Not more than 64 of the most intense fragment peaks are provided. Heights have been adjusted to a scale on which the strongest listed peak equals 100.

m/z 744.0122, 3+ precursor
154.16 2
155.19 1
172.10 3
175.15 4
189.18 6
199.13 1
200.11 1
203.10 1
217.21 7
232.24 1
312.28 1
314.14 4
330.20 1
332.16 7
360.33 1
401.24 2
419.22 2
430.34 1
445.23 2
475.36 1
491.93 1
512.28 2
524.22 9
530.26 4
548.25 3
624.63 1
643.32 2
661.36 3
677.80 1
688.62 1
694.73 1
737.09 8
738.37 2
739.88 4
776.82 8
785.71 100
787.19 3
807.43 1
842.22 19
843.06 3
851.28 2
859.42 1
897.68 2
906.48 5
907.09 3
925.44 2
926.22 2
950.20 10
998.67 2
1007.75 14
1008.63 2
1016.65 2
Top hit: SEDSELPPQTASEAPSEGSRR - 99%
Chemical formula: C89H144N28O39; Calculated mass: 2229.0145 Da; Neutral mass: 2229.015 Da; Order not shown by the fragments: S1-E2, P8-R20
Peak labels:
154.16 2 unknown
155.19 1 unknown
172.10 3 unknown
175.15 4 y1
189.18 6 a2
199.13 1 unknown
200.11 1 unknown
203.10 1 unknown
217.21 7 b2
232.24 1 unknown
312.28 1 unknown
314.14 4 b3-H2O
330.20 1 unknown
332.16 7 b3
360.33 1 unknown
401.24 2 unknown
419.22 2 unknown
430.34 1 unknown
445.23 2 unknown
475.36 1 unknown
491.93 1 unknown
512.28 2 unknown
524.22 9 y15(3+)
530.26 4 b5-H2O
548.25 3 b5
624.63 1 unknown
643.32 2 b6-H2O
661.36 3 b6
677.80 1 unknown
688.62 1 unknown
694.73 1 unknown
737.09 8 y14(2+)
738.37 2 prec-H2O(3+)
739.88 4 unknown
776.82 8 y15-H2O(2+) or y15-NH3(2+)
785.71 100 y15(2+)
787.19 3 unknown
807.43 1 unknown
842.22 19 y16(2+)
843.06 3 unknown
851.28 2 unknown
859.42 1 unknown
897.68 2 unknown
906.48 5 y17(2+)
907.09 3 unknown
925.44 2 unknown
926.22 2 unknown
950.20 10 y18(2+)
998.67 2 unknown
1007.75 14 y19(2+)
1008.63 2 unknown
1016.65 2 unknown

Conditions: Species: Homo sapiens. NP-40 lysis, pre-clearing, GFP-Trap nanobody pull-down, on-bead trypsin/LysC digestion, C18 StageTip desalting; nanoLC (50 cm C18, 100 min gradient) on Orbitrap Fusion, Orbitrap MS1 at 120,000, HCD MS2 in ion trap. Digestion of the proteins employed trypsin. MS/MS on Orbitrap Fusion, fragmentation by HCD. The fragment scans are low resolution (about ±0.5 m/z).